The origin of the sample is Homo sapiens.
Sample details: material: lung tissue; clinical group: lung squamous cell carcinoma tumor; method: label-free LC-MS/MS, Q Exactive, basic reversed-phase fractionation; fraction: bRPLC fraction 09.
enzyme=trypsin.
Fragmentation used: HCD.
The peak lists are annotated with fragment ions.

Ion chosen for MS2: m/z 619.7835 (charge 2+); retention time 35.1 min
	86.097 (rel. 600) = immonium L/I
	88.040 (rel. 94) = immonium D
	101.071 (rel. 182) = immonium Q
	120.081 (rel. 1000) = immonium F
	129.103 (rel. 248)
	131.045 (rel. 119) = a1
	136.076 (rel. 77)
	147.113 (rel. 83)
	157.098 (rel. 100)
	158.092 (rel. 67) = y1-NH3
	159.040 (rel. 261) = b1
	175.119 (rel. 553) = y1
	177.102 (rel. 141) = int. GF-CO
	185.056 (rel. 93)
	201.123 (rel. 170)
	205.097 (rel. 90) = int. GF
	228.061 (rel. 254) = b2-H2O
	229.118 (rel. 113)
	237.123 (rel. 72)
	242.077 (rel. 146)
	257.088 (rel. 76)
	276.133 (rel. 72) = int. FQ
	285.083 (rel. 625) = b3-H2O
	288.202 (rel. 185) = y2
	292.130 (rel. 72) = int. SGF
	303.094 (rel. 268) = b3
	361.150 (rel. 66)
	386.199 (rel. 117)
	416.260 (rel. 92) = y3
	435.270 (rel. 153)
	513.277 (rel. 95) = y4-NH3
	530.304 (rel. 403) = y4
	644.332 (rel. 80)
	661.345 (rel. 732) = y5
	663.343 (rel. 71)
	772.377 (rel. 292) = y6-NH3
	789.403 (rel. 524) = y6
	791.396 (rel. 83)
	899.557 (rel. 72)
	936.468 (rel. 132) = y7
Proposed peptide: (+43.01)-DSGFQMNQLR (0.99)
Modifications: carbamylation on the N-terminus | Formula: C50H79N17O18S | Calculated mass: 1237.5510 Da | Precursor error: +1.2 ppm | Source protein: Serotransferrin (TF, P02787) | Residues: 123-132 | Organism: Homo sapiens